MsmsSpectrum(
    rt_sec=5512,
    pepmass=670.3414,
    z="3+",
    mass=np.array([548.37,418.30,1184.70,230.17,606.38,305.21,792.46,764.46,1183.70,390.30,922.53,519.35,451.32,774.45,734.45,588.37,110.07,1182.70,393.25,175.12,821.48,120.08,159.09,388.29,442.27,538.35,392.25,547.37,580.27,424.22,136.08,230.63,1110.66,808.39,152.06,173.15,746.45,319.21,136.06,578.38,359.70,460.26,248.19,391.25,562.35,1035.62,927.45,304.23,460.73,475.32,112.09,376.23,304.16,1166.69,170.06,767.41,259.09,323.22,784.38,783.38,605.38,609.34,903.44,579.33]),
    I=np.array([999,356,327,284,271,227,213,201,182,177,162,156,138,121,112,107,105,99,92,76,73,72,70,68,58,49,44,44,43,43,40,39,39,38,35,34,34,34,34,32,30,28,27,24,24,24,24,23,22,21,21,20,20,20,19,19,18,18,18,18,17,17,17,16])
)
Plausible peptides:
- [+304.2071]-HFEELETIMDRER 90%
Elemental formula: C80[13C]7H138N22[15N]2O28S | Explained intensity: 13% | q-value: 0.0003 | Protein: SWI/SNF complex subunit SMARCC2 (SMARCC2, Q8TAQ2) | Precursor neutral mass: 2008.002 Da | Residues whose order the peaks leave open: F2-E3, L5-E6, T7-D10
Explained peaks:
mz,ion
110.07,Imm-H
112.09,Imm-R-NH3
120.08,Imm-F
175.12,y1
230.63,y3²⁺
304.16,y2
305.21,tag ion
359.70,b3²⁺
424.22,b4²⁺
442.27,b1
460.26,y3
460.73,y7²⁺
784.38,y12²⁺
903.44,y7-NH3

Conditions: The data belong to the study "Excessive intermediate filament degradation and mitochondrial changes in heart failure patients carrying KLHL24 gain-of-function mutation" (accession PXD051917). Taxon: Homo sapiens. The peptides result from digestion with trypsin. Mass spectrometer: Orbitrap Exploris 480. Fragmentation method: HCD.